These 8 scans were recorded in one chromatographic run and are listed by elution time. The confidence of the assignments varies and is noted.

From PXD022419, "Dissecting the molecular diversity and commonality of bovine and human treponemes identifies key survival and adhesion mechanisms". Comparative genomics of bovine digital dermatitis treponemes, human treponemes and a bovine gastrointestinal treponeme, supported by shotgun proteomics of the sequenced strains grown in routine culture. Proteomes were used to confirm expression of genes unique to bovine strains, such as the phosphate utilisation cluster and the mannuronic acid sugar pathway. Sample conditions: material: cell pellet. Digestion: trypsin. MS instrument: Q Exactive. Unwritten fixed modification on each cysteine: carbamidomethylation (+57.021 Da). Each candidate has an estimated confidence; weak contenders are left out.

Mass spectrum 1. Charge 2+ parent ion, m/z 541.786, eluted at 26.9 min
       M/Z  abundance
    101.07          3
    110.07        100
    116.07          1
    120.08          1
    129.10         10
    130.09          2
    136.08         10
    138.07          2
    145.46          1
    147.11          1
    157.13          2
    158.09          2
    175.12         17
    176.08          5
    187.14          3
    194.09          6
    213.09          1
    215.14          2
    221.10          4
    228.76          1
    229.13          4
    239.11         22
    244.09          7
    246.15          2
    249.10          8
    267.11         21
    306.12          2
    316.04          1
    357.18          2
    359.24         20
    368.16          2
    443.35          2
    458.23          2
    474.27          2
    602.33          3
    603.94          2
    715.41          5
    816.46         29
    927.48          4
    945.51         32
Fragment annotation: 175.12 y1 | 246.15 y2 | 359.24 y3 | 474.27 y4 | 602.33 y5 | 715.41 y6 | 816.46 y7 | 945.51 y8 | 267.11 b2 | 368.16 b3 | 158.09 y1-NH3 | 229.13 y2-NH3 | 927.48 y8-H2O | 249.10 b2-H2O | 239.11 a2 | 187.14 internal-TI-CO | 215.14 internal-TI | 244.09 internal-QD | 357.18 internal-IQD | 458.23 internal-TIQD | 101.07 Imm-Q | 110.07 Imm-H
ID: HETIQDIAR
Assignment confidence: high, 99%
Modified residues: none | Precursor neutral mass: 1081.557 Da

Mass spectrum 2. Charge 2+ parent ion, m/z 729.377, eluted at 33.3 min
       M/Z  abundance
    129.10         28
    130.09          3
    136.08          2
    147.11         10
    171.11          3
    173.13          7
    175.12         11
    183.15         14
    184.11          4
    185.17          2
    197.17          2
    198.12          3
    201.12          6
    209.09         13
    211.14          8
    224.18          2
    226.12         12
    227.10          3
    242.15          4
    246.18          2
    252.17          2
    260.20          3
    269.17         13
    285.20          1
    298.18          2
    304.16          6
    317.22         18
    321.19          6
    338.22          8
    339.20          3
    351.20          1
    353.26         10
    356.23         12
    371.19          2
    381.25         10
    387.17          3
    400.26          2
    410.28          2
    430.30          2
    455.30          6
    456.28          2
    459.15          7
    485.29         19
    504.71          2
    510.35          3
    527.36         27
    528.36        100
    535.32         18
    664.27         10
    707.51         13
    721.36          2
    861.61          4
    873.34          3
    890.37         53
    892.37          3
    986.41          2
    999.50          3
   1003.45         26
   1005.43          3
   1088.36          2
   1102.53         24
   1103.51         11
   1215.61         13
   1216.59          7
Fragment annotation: 175.12 y1 | 304.16 y2 | 664.27 y5 | 890.37 y7 | 1003.45 y8 | 1102.53 y9 | 1215.61 y10 | 356.23 b3 | 455.30 b4 | 873.34 y7-NH3 | 226.12 b2-NH3 | 338.22 b3-H2O | 339.20 b3-NH3
ID: NKLVLPEACEER
Assignment confidence: high, 99%
Modified residues: only the fixed ones | Protein match: Phosphate acetyltransferase (pta, A0A0B7GS72) | Position in protein: 16-27 | Precursor neutral mass: 1456.739 Da

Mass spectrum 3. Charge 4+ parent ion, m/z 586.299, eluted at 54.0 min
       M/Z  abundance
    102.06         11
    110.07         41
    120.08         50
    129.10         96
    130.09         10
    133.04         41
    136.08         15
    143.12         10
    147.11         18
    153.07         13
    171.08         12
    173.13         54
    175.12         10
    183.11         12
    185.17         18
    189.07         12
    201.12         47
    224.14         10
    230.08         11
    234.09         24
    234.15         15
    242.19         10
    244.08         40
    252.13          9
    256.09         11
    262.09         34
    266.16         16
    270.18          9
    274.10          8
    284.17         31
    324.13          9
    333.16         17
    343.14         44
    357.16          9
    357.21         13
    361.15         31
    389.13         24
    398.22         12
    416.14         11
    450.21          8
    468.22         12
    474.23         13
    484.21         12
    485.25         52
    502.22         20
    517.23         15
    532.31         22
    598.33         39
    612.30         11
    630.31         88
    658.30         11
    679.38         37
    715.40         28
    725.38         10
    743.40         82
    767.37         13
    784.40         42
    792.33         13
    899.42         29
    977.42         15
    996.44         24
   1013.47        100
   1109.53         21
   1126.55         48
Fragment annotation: 147.11 y1 | 284.17 y2 | 398.22 y3 | 485.25 y4 | 598.33 y5 | 784.40 y7 | 899.42 y8 | 450.21 y8++ | 1013.47 y9 | 1126.55 y10 | 242.19 b2 | 357.21 b3 | 630.31 b6 | 743.40 b7 | 129.10 y1-H2O | 130.09 y1-NH3 | 266.16 y2-H2O | 468.22 y4-NH3 | 767.37 y7-NH3 | 996.44 y9-NH3 | 1109.53 y10-NH3 | 612.30 b6-H2O | 725.38 b7-H2O | 715.40 a7 | 173.13 internal-TV-CO | 183.11 internal-TV-H2O | 201.12 internal-TV | 230.08 internal-ND | 234.09 internal-CT-CO | 244.08 internal-CT-H2O | 256.09 internal-DGT-H2O | 262.09 internal-CT | 274.10 internal-DGT | 343.14 internal-CTV-H2O | 361.15 internal-CTV | 389.13 internal-DGTD | 416.14 internal-NDGE | 102.06 Imm-E | 110.07 Imm-H | 133.04 Imm-C(cam)
ID: IKDGTDIICTVINDGEISNHK
Assignment confidence: high, 99%
Modified residues: only the fixed ones | Protein match: Pyruvate kinase (pyk, A0AAE6M8U2) | Position in protein: 135-155 | Precursor neutral mass: 2341.167 Da
Likely also present: GEHYSFANAVFGGAISK, charge 3, m/z 585.62; its peaks: 234.15 y2 | 324.13 b3 | 532.31 y6 | 679.38 y7 | 792.33 b7 | 977.42 b9

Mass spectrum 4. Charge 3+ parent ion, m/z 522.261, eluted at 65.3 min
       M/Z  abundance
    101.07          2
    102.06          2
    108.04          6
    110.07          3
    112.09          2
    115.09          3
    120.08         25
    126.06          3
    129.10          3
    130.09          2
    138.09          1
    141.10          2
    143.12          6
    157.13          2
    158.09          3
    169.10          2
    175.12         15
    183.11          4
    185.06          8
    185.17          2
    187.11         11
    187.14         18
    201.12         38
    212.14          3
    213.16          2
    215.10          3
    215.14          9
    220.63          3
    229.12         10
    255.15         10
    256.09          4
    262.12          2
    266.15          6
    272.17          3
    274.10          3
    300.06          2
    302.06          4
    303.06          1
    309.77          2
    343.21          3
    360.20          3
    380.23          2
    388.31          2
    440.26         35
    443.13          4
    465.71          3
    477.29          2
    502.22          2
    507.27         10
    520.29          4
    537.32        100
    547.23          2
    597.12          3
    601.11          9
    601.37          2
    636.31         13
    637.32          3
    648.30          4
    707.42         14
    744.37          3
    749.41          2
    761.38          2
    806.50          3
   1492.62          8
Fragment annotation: 175.12 y1 | 360.20 y3 | 507.27 y4 | 636.31 y5 | 749.41 y6 | 229.12 b2 | 502.22 b5 | 158.09 y1-NH3 | 201.12 a2 | 256.09 internal-DSA-H2O | 274.10 internal-DSA | 102.06 Imm-E | 112.09 Imm-R-NH3 | 120.08 Imm-F
ID: DIDSALNSIEFANR
Assignment confidence: high, 99%
Modified residues: none | Protein match: Peptidase M16 (FUT82_13050, A0A0B7GR12) | Position in protein: 377-390 | Precursor neutral mass: 1563.761 Da
Likely also present: TLGNFDLVGIPPAPR, charge 3, m/z 522.96; its peaks: 215.14 b2 | 272.17 y2 | 343.21 y3 | 440.26 y4 | 537.32 y5 | 648.30 b6 | 707.42 y7

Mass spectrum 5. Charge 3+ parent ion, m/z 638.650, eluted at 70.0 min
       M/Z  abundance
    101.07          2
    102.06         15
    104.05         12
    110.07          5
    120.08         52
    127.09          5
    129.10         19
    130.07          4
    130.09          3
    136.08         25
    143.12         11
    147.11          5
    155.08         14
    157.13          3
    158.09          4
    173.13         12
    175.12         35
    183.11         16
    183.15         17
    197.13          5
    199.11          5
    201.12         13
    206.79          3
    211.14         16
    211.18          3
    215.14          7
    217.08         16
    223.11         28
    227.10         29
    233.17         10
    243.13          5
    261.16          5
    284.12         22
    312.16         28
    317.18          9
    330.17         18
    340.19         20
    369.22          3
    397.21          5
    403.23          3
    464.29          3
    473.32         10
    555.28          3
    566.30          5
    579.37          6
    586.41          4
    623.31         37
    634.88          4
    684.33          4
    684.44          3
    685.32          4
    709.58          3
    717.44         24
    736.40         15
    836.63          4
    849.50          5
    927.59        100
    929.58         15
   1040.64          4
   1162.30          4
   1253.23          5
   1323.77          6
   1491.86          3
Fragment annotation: 175.12 y1 | 403.23 y3 | 566.30 y4 | 623.31 y5 | 312.16 y5++ | 736.40 y6 | 849.50 y7 | 555.28 y9++ | 158.09 y1-NH3 | 223.11 a2 | 340.19 internal-PIE | 684.33 internal-PIESQE | 101.07 Imm-Q | 102.06 Imm-E | 104.05 Imm-M | 136.08 Imm-Y
ID: SYPIESQEMLLGYLDR
Assignment confidence: fairly high, 90%
Modified residues: none | Precursor neutral mass: 1912.928 Da
Likely also present: ISEIFGPELPIMIGIKR, charge 3, m/z 638.37; its peaks: 201.12 b2 | 330.17 b3 | 473.32 y4 | 586.41 y5 | 717.44 y6 | 927.59 y8

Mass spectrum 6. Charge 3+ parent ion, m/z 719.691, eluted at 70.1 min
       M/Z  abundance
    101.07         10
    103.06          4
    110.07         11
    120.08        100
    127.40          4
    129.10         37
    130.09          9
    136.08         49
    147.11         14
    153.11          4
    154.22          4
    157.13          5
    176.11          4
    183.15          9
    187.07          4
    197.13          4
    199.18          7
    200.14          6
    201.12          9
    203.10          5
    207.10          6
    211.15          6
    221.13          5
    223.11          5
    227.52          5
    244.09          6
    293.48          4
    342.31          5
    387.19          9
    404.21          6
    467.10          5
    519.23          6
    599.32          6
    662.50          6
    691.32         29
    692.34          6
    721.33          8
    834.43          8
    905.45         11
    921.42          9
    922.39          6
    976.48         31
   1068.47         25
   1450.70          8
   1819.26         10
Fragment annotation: 147.11 y1 | 404.21 y3 | 519.23 y4 | 691.32 y6 | 921.42 y8 | 1068.47 y9 | 721.33 b6 | 834.43 b7 | 905.45 b8 | 976.48 b9 | 129.10 y1-H2O | 130.09 y1-NH3 | 387.19 y3-NH3 | 223.11 b4-NH3++ | 187.07 internal-EG | 244.09 internal-DQ | 101.07 Imm-Q | 120.08 Imm-F
ID: KEGFMQIAAIFTETADQEK
Assignment confidence: high, 99%
Modified residues: none | Protein match: Rubrerythrin (rbr, A0A0B7GXI4) | Position in protein: 36-54 | Precursor neutral mass: 2156.051 Da

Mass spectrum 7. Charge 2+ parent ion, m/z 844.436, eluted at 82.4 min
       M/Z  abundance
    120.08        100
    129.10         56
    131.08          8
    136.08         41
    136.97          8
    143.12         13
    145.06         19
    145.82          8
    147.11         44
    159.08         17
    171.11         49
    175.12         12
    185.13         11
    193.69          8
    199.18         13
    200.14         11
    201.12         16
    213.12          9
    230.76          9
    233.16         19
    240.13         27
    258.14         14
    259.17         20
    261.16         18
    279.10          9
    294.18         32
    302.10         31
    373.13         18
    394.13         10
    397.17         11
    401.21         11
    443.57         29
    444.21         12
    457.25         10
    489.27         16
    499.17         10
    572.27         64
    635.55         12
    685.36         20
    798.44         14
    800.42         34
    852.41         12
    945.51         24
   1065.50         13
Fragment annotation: 147.11 y1 | 294.18 y2 | 457.25 y3 | 572.27 y4 | 685.36 y5 | 798.44 y6 | 945.51 y7 | 171.11 b2 | 258.14 b3 | 444.21 b5 | 129.10 y1-H2O | 240.13 b3-H2O | 143.12 a2 | 302.10 internal-ADD | 373.13 internal-ADDA | 489.27 internal-FLID | 136.08 Imm-Y
ID: IGSADDALFLIDYFK
Assignment confidence: high, 99%
Modified residues: none | Precursor neutral mass: 1686.857 Da

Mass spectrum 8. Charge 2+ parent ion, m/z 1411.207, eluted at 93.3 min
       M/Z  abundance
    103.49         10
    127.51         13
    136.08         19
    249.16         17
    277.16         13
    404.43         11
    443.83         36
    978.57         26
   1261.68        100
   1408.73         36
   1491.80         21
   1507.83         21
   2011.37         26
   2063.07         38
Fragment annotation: 978.57 y8 | 1261.68 y11 | 1507.83 y13 | 277.16 b2 | 249.16 a2 | 136.08 Imm-Y
ID: YLEALETDEYSVFPGEPYILGFLR
Assignment confidence: low, 60%
Other possibilities: another sequence or form (low, 40%)
Precursor neutral mass: 2820.399 Da